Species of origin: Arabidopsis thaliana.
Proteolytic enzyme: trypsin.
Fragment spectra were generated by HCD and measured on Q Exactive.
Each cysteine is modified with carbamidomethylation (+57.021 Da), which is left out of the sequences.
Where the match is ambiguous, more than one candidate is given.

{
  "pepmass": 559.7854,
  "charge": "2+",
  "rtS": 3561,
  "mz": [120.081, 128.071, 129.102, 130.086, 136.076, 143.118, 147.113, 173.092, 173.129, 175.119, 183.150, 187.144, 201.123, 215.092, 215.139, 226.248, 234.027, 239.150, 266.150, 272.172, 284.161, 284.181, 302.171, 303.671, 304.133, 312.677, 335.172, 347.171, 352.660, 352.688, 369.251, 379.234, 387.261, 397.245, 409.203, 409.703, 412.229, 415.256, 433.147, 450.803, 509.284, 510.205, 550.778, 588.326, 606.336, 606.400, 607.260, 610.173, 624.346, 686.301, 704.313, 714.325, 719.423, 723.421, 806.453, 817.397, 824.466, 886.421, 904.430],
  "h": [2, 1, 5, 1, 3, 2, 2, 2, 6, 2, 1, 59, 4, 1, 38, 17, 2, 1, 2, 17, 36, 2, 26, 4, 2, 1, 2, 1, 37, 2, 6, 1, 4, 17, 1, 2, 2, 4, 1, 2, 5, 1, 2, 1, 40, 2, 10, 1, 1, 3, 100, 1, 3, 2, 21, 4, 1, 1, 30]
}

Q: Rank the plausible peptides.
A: TLSLPPAS[Phospho]PR - 99%

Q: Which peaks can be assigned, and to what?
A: 704.31 y6, 187.14 a2, 606.34 y6-H3PO4, 215.14 b2, 352.66 y6++, 284.16 b3-H2O, 904.43 y8, 302.17 b3, 806.45 y8-H3PO4, 397.25 b4-H2O, 272.17 y2, 607.26 y5, 173.13 internal LS-CO, 509.28 y5-H3PO4, 817.40 y7, 303.67 y6-H3PO4++, 201.12 internal LS, 387.26 a4, 415.26 b4, 719.42 y7-H3PO4, 686.30 y6-H2O, 412.23 y4-H3PO4, 175.12 y1, 550.78 parent-H2O++, 266.15 internal PPA, 304.13 y5++, 886.42 y8-H2O, 510.21 y4, 409.20 y7++, 433.15 internal PPAS[Phospho], 379.23 internal LPPA

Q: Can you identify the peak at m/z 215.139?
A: Ion b2 is the peak at m/z 215.139: the first 2 residues (TL), charge 1+.

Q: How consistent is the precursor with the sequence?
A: Using the theoretical m/z of 559.7839, one obtains an error of +2.7 ppm.

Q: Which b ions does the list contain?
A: b2, b3 and b4.

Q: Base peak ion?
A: The ion observed at m/z 704.313 is y6. It represents the last 6 residues (PPASPR), charge 1+.